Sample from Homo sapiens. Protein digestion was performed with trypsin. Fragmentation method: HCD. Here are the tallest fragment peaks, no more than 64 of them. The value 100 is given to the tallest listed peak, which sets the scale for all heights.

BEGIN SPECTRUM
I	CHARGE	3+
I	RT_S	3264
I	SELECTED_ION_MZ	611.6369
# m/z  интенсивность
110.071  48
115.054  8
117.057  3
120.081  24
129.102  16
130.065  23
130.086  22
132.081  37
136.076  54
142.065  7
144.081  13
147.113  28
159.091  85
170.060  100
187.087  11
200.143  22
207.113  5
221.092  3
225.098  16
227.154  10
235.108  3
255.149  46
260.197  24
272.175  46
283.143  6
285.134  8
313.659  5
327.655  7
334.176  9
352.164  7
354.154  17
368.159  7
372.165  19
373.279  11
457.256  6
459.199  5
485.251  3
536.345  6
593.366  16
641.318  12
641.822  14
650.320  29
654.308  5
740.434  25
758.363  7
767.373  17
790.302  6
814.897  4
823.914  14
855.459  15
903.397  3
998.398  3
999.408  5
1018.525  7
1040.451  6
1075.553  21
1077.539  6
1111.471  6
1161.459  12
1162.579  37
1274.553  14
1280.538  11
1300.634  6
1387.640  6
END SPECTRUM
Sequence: WLSFHSGYDFGYLIK
Reliability: 0.99
Runners-up: none
Mods: none
Error: -2.4 ppm
Cleavages seen: 13 of 14
Source protein: CCR4-NOT transcription complex subunit 7 (CNOT7, Q9UIV1)
Protein positions: 153-167
Taxon: Homo sapiens
Precursor neutral mass: 1831.889 Da
Order not fixed by the main ion series: S3-F4
Fragment assignments: 159.091 immonium W | 136.076 immonium Y | 110.071 immonium H | 272.175 a2 | 1162.579 y10 | 650.320 y11++ | 147.113 y1 | 740.434 y6 | 120.081 immonium F | 260.197 y2 | 130.086 y1-NH3 | 1075.553 y9 | 372.165 internal-SFH | 767.373 y13++ | 354.154 internal-SFH-H2O | 129.102 y1-H2O | 593.366 y5 | 225.098 internal-HS | 855.459 y7 | 641.822 y11-H2O++ 13C | 823.914 y14++ | 641.318 y11-H2O++ | 373.279 y3 | 334.176 internal-GYL | 285.134 internal-FH | 1018.525 y8 | 758.363 b6 | 368.159 internal-FGY | 536.345 y4 | 207.113 internal-SF-CO | 459.199 internal-SFHS | 235.108 internal-SF | 221.092 internal-GY | 485.251 internal-LSFH